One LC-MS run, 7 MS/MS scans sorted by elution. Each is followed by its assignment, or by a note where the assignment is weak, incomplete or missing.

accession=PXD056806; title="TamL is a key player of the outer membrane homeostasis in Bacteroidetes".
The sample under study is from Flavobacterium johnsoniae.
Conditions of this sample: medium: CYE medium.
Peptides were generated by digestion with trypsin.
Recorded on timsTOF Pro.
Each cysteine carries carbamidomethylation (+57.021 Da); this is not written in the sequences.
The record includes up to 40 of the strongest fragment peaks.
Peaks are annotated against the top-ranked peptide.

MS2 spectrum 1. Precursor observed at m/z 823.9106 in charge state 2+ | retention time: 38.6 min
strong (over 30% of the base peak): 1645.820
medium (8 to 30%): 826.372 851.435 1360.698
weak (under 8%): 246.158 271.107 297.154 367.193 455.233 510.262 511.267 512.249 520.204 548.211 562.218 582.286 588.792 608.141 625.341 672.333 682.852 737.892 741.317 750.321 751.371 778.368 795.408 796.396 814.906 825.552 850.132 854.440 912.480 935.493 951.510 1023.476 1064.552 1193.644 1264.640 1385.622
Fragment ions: 246.158 is y2 +AR, 512.249 is y4 +HE, 625.341 is y5 +I, 851.435 is y7 +PE, 1064.552 is y9 +NV, 1264.640 is y11 +AQ[Deamidated], 737.892 is y13^2 +LP, 795.408 is y14^2 +D, 796.396 is b8, 588.792 is y10-NH3^2, 672.333 is y12-H2O^2, 778.368 is b8-H2O, 814.906 is prec-H2O^2
Best candidate: GDLPAQ[Deamidated]NVPEIHEAR, probability 0.90
Intensity explained: 24% | Species: Flavobacterium johnsoniae | Precursor neutral mass: 1645.807 Da | Order not fixed by the main ion series: L3-P4, A5-Q6, N7-V8, P9-E10, H12-E13, A14-R15

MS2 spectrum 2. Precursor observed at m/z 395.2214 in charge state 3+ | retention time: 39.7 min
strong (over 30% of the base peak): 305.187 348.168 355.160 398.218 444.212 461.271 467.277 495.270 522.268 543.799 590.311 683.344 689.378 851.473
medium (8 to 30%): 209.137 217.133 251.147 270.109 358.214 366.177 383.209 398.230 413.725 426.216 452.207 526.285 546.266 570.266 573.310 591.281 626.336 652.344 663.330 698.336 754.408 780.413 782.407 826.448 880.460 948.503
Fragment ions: 305.187 is y3 +SAK, 461.271 is y5 +GV, 590.311 is y6 +E, 689.378 is y7 +V, 826.448 is y8 +H, 413.725 is y8^2, 543.799 is y10^2 +FI, 358.214 is b3 +PFI, 495.270 is b4 +H, 780.413 is b7 +VEG, 948.503 is b9-H2O, 217.133 is a2, 467.277 is a4, 348.168 is HVE-H2O internal, 366.177 is HVE internal, 398.218 is FIH internal
Best candidate: PFIHVEGVSAK, probability 0.99
Intensity explained: 52% | Precursor neutral mass: 1182.642 Da | Order not fixed by the main ion series: F2-I3, S9-K11

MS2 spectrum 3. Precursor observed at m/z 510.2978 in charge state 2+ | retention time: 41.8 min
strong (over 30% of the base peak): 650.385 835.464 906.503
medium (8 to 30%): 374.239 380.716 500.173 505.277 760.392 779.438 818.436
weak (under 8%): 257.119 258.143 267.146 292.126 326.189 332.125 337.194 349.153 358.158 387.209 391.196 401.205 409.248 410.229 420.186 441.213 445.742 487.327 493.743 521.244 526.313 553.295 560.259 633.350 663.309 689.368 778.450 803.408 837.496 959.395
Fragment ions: 374.239 is y3 +NLK, 487.327 is y4 +I, 650.385 is y5 +Y, 778.450 is y6 +Q, 835.464 is y7 +G, 906.503 is y8 +A, 760.392 is b7, 818.436 is y7-NH3, 292.126 is QY internal, 391.196 is YIN internal, 420.186 is AGQY internal
Best candidate: IAGQYINLK, probability 0.99
Intensity explained: 67% | Precursor neutral mass: 1018.581 Da | Order not fixed by the main ion series: L8-K9

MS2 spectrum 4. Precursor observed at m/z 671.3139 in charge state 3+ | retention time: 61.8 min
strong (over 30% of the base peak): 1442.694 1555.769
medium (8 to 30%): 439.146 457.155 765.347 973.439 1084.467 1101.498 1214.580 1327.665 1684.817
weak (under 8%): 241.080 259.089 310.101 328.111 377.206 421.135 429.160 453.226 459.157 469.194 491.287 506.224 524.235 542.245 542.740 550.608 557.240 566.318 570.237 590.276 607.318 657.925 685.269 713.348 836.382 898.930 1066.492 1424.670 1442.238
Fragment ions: 377.206 is y3 +TEK, 765.347 is y6 +CDI, 836.382 is y7 +A, 973.439 is y8 +H, 1101.498 is y9 +Q, 1214.580 is y10 +I, 1327.665 is y11 +L, 1442.694 is y12 +D, 1555.769 is y13 +I, 1684.817 is y14 +E, 328.111 is b3 +[Glu->pyro-Glu]-ESE, 457.155 is b4 +E, 570.237 is b5 +I, 685.269 is b6 +D, 1084.467 is y9-NH3, 542.245 is y9-H2O^2, 542.740 is y9-NH3^2, 1424.670 is y12-H2O, 898.930 is y15-NH3^2, 310.101 is b3-H2O, 439.146 is b4-H2O, 429.160 is a4
Best candidate: [Glu->pyro-Glu]-ESEEIDLIQHACDITEK, probability 0.65; else another sequence or form, probability 0.35
Precursor neutral mass: 2010.920 Da

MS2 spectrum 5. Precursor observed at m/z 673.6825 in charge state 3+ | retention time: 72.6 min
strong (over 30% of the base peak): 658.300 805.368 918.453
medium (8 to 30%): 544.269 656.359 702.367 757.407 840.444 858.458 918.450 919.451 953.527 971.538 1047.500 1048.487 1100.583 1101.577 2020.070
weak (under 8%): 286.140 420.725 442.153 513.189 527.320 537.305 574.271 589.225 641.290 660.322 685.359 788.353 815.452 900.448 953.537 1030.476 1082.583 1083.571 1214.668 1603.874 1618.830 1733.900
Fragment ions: 919.451 is y8, 1048.487 is y9 +E, 1733.900 is y15, 286.140 is b3 +GDI, 527.320 is b5 +IK, 656.359 is b6 +E, 757.407 is b7 +T, 858.458 is b8 +T, 971.538 is b9 +L, 1100.583 is b10 +E, 544.269 is y5-H2O, 641.290 is y6-H2O, 788.353 is y7-H2O, 1030.476 is y9-H2O, 840.444 is b8-H2O, 420.725 is b8-H2O^2, 953.527 is b9-H2O, 1082.583 is b10-H2O, 1083.571 is b10-NH3, 442.153 is N[Ammonia-loss]TQD internal, 1101.577 is b10 isotope
Best candidate: GDIIKETTLEIFN[Ammonia-loss]TQDAK, probability 0.35; else GDIIKETTLEIFNTQ[Ammonia-loss]DAK, probability 0.05; else another sequence or form, probability 0.60
Precursor neutral mass: 2018.026 Da

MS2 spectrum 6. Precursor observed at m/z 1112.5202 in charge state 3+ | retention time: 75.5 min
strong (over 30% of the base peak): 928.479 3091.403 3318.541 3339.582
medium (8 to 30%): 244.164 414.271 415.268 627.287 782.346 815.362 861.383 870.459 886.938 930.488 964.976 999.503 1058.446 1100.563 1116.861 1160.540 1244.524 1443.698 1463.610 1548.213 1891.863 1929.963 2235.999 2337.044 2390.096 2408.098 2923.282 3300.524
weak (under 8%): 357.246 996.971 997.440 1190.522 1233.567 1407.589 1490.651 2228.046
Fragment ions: 244.164 is y2 +PK, 357.246 is y3 +I, 414.271 is y4 +G, 928.479 is y9, 999.503 is y10 +A, 1100.563 is y11 +T, 886.938 is y18^2, 964.976 is y20^2 +GV, 627.287 is b6, 815.362 is b8 +ST, 1058.446 is b10 +DQ, 1244.524 is b11 +W, 1407.589 is b12 +Y, 782.346 is b14^2 +GV, 861.383 is b16^2 +GT, 1891.863 is b18 +GL, 996.971 is b19^2 +T, 2235.999 is b21 +NE, 2337.044 is b22 +T, 2408.098 is b23 +A, 2390.096 is b23-H2O
Best candidate: HGGDIFSTDQWYGVGTGLTNETAGNN[Deamidated]DLGIPK, probability 0.45; else HGGDIFSTDQWYGVGTGLTNETAGN[Deamidated]NDLGIPK, probability 0.40; else another sequence or form, probability 0.15
Precursor neutral mass: 3334.539 Da

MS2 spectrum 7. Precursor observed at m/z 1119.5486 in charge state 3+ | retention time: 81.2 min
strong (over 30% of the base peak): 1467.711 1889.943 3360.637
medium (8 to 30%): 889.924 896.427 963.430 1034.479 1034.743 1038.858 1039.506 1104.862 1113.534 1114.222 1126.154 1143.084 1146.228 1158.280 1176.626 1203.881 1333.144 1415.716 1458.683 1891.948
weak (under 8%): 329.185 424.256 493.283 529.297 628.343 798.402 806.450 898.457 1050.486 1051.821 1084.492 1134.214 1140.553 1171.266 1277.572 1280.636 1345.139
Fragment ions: 798.402 is y6, 1467.711 is y12, 1333.144 is y22^2, 329.185 is b4, 529.297 is b6 +LS, 1889.943 is b17, 424.256 is b5-H2O, 1345.139 is b24-NH3^2, 1113.534 is prec-H2O^3
Best candidate: AGLSLSYLDDYLNHN[Deamidated]IVPESVQEFYNLNK, probability 0.30; else AGLSLSYLDDYLN[Deamidated]HNIVPESVQEFYNLNK, probability 0.25; else another sequence or form, probability 0.45
Precursor neutral mass: 3355.624 Da